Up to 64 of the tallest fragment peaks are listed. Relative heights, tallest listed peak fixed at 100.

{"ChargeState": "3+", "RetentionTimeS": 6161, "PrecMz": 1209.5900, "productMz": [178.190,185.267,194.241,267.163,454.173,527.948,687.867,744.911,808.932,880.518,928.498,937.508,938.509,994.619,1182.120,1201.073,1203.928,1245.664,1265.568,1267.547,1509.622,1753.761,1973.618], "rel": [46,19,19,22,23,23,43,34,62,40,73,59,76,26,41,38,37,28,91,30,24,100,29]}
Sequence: LLRPSLAELHDELEKEPFEDGFANGEESTPTR, uncertain, 60%; else another sequence or form, uncertain, 40%
Annotated peaks:
mz,ion
1265.57,y12
1509.62,y14
1753.76,y16
880.52,b8
687.87,b12++
808.93,b14++
937.51,b16++
928.50,b16-H2O++

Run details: Material from Homo sapiens was analysed. Experimental condition: material: retinal pigment epithelium, organelle-enriched fraction; clinical group: early AMD (Minnesota Grading System stage 2). Digested with trypsin. Analysis was carried out on Orbitrap Fusion Lumos.